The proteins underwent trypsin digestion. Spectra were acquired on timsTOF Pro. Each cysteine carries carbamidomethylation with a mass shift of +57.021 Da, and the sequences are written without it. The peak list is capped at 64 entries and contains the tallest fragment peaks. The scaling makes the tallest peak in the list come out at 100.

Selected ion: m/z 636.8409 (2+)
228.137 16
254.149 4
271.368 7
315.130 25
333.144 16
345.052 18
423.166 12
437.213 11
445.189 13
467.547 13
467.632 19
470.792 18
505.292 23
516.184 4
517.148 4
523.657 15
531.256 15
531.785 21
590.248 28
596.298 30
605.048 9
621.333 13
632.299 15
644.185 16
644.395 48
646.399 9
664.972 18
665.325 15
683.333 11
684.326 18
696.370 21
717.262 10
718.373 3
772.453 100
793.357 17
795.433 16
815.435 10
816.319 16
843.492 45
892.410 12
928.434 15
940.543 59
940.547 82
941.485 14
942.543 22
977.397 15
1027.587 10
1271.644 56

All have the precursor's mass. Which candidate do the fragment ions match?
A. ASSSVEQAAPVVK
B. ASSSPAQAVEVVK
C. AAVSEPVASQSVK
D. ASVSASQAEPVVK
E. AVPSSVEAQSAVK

Option B: ASSSPAQAVEVVK.

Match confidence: 99%
Fragment ions:
y6	644.40
y7 +Q	772.45
y8 +A	843.49
y9 +P	940.55
y10 +S	1027.59
b4	333.14
b10	928.43
y10-18^2	505.29
b4-18	315.13
internal PAQAVE	596.30